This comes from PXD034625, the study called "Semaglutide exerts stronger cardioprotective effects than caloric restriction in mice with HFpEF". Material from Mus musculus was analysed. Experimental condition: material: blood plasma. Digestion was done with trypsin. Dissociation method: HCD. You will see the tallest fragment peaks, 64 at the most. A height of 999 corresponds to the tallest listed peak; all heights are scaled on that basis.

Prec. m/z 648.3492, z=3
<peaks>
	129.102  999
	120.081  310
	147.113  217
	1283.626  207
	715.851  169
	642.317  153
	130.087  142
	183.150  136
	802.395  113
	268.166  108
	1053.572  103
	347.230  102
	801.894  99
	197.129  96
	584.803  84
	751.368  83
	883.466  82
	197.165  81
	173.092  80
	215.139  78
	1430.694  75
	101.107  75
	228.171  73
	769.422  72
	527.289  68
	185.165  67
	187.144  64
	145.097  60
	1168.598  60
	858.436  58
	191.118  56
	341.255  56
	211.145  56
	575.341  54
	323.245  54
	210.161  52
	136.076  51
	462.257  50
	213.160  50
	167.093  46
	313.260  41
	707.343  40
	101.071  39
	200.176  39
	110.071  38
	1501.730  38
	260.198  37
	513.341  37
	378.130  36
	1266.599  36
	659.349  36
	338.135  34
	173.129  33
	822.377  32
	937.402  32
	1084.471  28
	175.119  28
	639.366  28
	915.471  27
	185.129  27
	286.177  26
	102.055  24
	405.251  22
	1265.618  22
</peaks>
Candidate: KVITAFNDDLNHLDSLK, high
Mods: none
Chemical formula: C86H139N23O28
Error: +5.0 ppm
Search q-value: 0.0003
From protein: Beta-globin (Hbbt1, A8DUL0)
Identified fragments: 101.107: a1, 110.071: immonium H, 120.081: immonium F, 129.102: y1-H2O, 130.087: y1-NH3, 145.097: TA-CO internal, 147.113: y1, 173.092: TA internal, 185.165: VI-CO internal, 187.144: IT-CO internal, 197.129: IT-H2O internal, 200.176: a2, 210.161: b2-H2O, 211.145: b2-NH3, 213.160: VI internal, 215.139: IT internal, 228.171: b2, 260.198: y2, 268.166: ITA-H2O internal, 286.177: ITA internal, 313.260: a3, 323.245: b3-H2O, 341.255: b3, 347.230: y3, 462.257: y4, 513.341: b5, 575.341: y5, 642.317: y11²⁺, 707.343: y12-NH3²⁺, 715.851: y12²⁺, 751.368: y13²⁺, 801.894: y14²⁺, 802.395: y14²⁺+i, 858.436: y15²⁺, 1265.618: y11-H2O, 1266.599: y11-NH3, 1283.626: y11, 1430.694: y12, 1501.730: y13